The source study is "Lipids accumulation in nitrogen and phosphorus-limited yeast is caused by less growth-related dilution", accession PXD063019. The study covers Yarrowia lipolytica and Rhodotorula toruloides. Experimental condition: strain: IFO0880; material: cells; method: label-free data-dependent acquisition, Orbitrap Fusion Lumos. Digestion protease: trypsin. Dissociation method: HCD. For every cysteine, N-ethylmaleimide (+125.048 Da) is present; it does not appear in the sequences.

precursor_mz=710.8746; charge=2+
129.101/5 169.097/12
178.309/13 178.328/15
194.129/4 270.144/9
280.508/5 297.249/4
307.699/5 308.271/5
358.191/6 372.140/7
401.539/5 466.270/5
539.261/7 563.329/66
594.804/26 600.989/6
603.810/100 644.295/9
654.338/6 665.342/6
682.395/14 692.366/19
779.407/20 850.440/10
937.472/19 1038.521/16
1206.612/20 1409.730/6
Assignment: LTPATSASEPPPPR, very strong, 99%
Modified residues: none
Chemical formula: C62H101N17O21
Theoretical neutral mass: 1419.7358 Da
Precursor mass error: -0.8 ppm
Explained intensity: 72%
Bond coverage: 8 of 13
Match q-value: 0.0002
From protein: BY PROTMAP: gi|342319553|gb|EGU11501.1| putative Chloride channel protein k [Rhodotorula glutinis ATCC 204091] (FGENESH: predicted gene_13.267, A0A0K3CTL7)
Position in protein: 443-456
Peak labels: 169.097 PA internal, 270.144 TPA internal, 563.329 y5, 594.804 y12-H2O 2+, 603.810 y12 2+, 654.338 y13 2+, 692.366 y6, 779.407 y7, 850.440 y8, 937.472 y9, 1038.521 y10, 1206.612 y12